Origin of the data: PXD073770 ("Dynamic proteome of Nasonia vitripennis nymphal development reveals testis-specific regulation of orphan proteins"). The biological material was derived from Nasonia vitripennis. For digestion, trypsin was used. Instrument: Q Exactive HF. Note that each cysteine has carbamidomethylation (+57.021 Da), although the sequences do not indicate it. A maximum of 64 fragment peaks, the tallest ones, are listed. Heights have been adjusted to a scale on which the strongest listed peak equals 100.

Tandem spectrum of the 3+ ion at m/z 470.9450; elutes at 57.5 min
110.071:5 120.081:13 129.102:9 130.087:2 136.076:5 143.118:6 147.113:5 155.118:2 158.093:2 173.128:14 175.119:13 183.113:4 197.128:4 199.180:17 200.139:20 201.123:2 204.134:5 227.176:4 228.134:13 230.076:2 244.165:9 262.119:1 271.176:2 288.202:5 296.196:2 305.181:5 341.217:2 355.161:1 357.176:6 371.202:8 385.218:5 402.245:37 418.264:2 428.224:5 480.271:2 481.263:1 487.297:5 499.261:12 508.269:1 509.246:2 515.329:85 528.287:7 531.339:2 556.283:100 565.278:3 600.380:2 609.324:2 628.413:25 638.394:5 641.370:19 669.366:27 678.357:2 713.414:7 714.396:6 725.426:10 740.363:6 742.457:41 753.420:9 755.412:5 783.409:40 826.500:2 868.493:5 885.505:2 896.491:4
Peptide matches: {"RVDGAGINIINLR": "very strong, 99%"}
Formula: C60H107N21O18
Calculated mass: 1409.8103 Da
Precursor mass error: +2.0 ppm
Explained intensity: 78%
Bonds covered: 10 of 12
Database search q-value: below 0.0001
Species: Nasonia vitripennis
Precursor neutral mass: 1409.813 Da
Ion assignments:
175.119 → y1
288.202 → y2
402.245 → y3
515.329 → y4
628.413 → y5
742.457 → y6
371.202 → b3
428.224 → b4
499.261 → b5
556.283 → b6
669.366 → b7
783.409 → b8
896.491 → b9
158.093 → y1-NH3
271.176 → y2-NH3
385.218 → y3-NH3
725.426 → y6-NH3
120.081 → b2-NH3²⁺
528.287 → a6
641.370 → a7
755.412 → a8
868.493 → a9
199.180 → int(II-CO)
200.139 → int(IN-CO)
227.176 → int(II)
228.134 → int(IN)
341.217 → int(INI)